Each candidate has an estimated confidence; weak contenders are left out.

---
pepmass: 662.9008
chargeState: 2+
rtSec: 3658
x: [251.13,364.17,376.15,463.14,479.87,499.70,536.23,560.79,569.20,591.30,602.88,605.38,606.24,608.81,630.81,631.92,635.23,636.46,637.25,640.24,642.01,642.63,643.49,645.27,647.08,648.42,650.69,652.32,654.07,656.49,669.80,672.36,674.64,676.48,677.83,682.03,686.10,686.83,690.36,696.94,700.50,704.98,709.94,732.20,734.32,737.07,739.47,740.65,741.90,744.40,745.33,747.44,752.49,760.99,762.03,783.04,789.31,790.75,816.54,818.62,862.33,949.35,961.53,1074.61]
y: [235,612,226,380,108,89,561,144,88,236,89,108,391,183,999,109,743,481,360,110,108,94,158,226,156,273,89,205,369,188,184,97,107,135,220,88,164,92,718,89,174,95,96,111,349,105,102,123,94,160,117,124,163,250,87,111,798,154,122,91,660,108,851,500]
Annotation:
y1 +K[+229.1629]: 376.15
y2 +C[+57.0215]: 536.23
y3 +V: 635.23
y4 +V: 734.32
y5 +Q: 862.33
y6 +V: 961.53
y7 +I: 1074.61
y8 2+ +H: 606.24
b2 +LH: 251.13
b3 +I: 364.17
b4 +V: 463.14
b5 +Q: 591.30
b6 +V: 690.36
b7 +V: 789.31
b6-H2O: 672.36
precursor-H2O 2+: 654.07
Possible sequences:
* LHIVQVVC[+57.0215]K[+229.1629]	secure
Calculated mass: 1323.7900 Da; Error: -2.2 ppm; Explained intensity: 50%; Backbone bonds with an ion: 8 of 8; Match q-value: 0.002; Taxon: Homo sapiens

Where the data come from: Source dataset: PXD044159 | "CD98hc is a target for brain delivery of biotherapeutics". Species sampled: Homo sapiens. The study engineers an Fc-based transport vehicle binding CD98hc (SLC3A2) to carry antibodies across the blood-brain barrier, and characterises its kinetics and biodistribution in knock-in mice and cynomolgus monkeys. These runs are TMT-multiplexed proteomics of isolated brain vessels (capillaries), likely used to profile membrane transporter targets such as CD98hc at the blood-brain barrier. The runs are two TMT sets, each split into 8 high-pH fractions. Proteins were cut into peptides with trypsin. The instrument was Orbitrap Fusion, and the fragmentation method was CID. Low-resolution MS/MS; allow 0.5 m/z on fragment masses.